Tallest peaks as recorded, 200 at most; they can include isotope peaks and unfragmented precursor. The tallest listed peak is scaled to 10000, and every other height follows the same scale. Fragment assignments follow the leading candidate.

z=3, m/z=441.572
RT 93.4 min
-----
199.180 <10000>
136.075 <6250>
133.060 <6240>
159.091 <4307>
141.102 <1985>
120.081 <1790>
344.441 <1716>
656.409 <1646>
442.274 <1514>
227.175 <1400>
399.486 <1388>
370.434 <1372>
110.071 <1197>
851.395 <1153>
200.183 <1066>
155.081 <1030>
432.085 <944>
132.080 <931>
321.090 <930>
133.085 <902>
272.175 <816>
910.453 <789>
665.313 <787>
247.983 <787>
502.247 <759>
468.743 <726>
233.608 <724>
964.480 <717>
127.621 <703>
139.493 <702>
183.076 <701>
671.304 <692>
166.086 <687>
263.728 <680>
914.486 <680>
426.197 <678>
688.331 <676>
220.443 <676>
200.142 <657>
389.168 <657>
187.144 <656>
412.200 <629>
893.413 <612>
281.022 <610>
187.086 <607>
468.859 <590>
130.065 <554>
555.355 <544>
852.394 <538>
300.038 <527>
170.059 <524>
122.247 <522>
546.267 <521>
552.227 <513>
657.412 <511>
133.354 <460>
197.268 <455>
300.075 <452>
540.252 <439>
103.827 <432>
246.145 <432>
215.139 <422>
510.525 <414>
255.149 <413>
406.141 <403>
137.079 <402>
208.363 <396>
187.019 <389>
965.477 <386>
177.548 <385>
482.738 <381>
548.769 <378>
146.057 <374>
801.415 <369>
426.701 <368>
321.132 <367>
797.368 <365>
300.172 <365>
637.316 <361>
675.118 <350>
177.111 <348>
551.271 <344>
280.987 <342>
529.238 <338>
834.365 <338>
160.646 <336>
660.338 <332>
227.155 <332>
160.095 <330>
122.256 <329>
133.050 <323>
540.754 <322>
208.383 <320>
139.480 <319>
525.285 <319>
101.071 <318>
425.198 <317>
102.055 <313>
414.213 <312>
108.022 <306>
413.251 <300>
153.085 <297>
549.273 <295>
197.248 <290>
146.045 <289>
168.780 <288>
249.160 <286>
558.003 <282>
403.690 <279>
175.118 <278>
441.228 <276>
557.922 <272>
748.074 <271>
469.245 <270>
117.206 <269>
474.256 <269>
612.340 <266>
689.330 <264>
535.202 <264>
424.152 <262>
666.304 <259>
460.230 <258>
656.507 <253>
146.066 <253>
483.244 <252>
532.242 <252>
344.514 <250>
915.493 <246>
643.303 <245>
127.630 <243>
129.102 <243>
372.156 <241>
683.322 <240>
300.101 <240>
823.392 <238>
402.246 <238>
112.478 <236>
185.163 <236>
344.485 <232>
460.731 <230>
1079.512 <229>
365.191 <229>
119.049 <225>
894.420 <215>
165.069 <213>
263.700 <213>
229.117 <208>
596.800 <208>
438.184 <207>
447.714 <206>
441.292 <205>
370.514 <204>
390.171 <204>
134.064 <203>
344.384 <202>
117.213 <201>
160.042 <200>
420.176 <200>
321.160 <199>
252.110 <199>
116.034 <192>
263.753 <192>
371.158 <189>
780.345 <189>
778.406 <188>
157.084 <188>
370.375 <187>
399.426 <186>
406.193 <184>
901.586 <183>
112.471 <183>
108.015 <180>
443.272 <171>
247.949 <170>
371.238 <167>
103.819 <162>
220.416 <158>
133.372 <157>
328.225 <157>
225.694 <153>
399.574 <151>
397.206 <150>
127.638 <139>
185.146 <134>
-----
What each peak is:
| m/z | ion |
|---|---|
| 199.18 | a2 |
| 136.08 | imm(Y) |
| 133.06 | y1 |
| 159.09 | imm(W) |
| 227.18 | b2 |
| 110.07 | imm(H) |
| 200.18 | a2+i |
| 272.18 | int LW-CO |
| 910.45 | y7 |
| 389.17 | int NHH |
| 546.27 | y4 |
| 552.23 | int NHHY |
| 540.25 | y8-NH3^2 |
| 246.15 | y2 |
| 137.08 | imm(Y)+i |
| 548.77 | y8^2 |
| 797.37 | y6 |
| 300.17 | int LW |
| 551.27 | int WLNH |
| 529.24 | y4-NH3 |
| 160.10 | imm(W)+i |
| 540.75 | y8-NH3^2+i |
| 414.21 | int WLN |
| 413.25 | b3 |
| 549.27 | y8^2+i |
| 666.30 | y5-NH3 |
| 683.32 | y5 |
| 1079.51 | y8-NH3 |
| 365.19 | int LNH |
| 229.12 | y2-NH3 |
| 596.80 | y9-NH3^2 |
| 390.17 | int NHH+i |
| 252.11 | int NH |
| 116.03 | y1-NH3 |
| 780.35 | y6-NH3 |
Call: LLWLNHHYIN
Certainty: firm, 99%
Bonds covered: 7 of 9
Observed mass: 1321.694 Da
Peptide ends: one end was not made by the enzyme
Order not fixed by the main ion series: H7-Y8

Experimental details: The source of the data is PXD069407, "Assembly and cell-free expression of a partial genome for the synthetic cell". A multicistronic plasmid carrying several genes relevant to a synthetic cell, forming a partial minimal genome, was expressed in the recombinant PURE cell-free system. Sample details: material: cell-free expression reaction (PURE system); time: 16 h at 37 °C; extract: tryptic digest. The digestion used trypsin. Measured on Q Exactive.